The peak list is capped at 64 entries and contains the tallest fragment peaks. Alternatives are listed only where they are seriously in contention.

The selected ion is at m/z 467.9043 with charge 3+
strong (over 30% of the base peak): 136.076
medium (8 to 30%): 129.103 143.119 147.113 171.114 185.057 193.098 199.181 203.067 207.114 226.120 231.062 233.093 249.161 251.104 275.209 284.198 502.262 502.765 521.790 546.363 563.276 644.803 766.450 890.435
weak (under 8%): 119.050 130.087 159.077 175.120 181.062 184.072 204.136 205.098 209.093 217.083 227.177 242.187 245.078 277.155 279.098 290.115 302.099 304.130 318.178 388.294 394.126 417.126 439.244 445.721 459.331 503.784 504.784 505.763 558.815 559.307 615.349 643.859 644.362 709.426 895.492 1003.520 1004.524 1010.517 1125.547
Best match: LYDDEGYSALKK
Assignment confidence: 99%
Chemical formula: C63H96N14O22
Calculated mass: 1400.6824 Da
Error: +6.2 ppm
Intensity explained: 59%
Taxon: Mytilus galloprovincialis
Measured neutral mass: 1400.691 Da
Labelled peaks: imm(Y) = 136.076; a2 = 249.161; y1-H2O = 129.103; y5 = 546.363; y7 = 766.450; internal DD = 231.062; y10^2 = 563.276; y2 = 275.209; internal YS-H2O = 233.093; internal DD-CO = 203.067; y11^2 = 644.803; internal YS = 251.104; y1 = 147.113; internal DE-CO = 217.083; y9 = 1010.517; internal DE = 245.078; internal YDD = 394.126; internal YD = 279.098; y8 = 895.492; y9^2 = 505.763; y3 = 388.294; y6 = 709.426; y8-H2O^2 = 439.244; y4 = 459.331; y1-NH3 = 130.087; internal LK = 242.187; internal DEG = 302.099; y10 = 1125.547; b2 = 277.155; internal SA = 159.077; internal DDEG = 417.126

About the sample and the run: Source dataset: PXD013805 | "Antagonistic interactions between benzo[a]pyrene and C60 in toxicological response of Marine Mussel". Taxon: Mytilus galloprovincialis. Sample conditions: material: digestive gland. Digested with trypsin. Instrument: LTQ Orbitrap Velos.